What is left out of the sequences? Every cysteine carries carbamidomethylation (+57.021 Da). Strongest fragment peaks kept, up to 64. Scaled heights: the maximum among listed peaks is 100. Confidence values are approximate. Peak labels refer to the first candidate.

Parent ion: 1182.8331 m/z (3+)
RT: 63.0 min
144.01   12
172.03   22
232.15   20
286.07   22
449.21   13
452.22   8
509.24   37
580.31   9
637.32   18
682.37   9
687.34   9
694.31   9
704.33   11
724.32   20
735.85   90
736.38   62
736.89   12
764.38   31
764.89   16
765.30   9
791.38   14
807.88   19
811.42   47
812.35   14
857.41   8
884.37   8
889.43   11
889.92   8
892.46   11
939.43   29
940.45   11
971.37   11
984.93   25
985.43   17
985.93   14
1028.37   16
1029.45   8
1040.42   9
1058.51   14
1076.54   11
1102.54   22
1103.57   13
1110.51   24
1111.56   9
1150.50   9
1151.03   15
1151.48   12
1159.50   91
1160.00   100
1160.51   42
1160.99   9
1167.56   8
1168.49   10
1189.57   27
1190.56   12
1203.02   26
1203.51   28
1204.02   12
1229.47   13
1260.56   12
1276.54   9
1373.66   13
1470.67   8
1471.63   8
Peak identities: 232.15 [y2 +GR] | 452.22 [y4 +GY] | 509.24 [y5 +G] | 637.32 [y6 +Q] | 724.32 [y7 +S] | 811.42 [y8 +S] | 939.43 [y9 +Q] | 1102.54 [y10 +Y] | 1189.57 [y11 +S] | 1276.54 [y12 +S] | 1373.66 [y13 +P] | 687.34 [y13 2+] | 1470.67 [y14 +P] | 807.88 [y16 2+ +SG] | 889.43 [y17 2+ +Y] | 1160.00 [y23 2+] | 1203.51 [y24 2+ +S] | 172.03 [b1 +[+43.0058]-Q] | 286.07 [b3 +GG] | 449.21 [b4 +Y] | 1028.37 [b9] | 1229.47 [b11 +NS] | 1150.50 [y23-H2O 2+] | 144.01 [a1 or b3 2+] | 735.85 [y14 2+ or b14 2+] | 764.38 [y15 2+ or b15 2+] | 812.35 [y8 M+1] | 940.45 [y9 M+1] | 1029.45 [b9 M+1] | 1103.57 [y10 M+1] | 1190.56 [y11 M+1] | 1471.63 [y14 M+1]
Candidate: [+43.0058]-QGGYSQSNYNSPGSGQNYSGPPSSYQSSQGGYGR
Match confidence: 90%
Formula: C147H208N46O58 | Precursor error: +1.0 ppm | Share of listed intensity explained: 56% | Bonds covered: 20 of 33 | Organism: Homo sapiens

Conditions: Material from Homo sapiens was analysed. Protease used: trypsin. Tandem mass spectra were obtained on Orbitrap Fusion Lumos by means of HCD fragmentation. Low-resolution MS/MS; allow 0.5 m/z on fragment masses.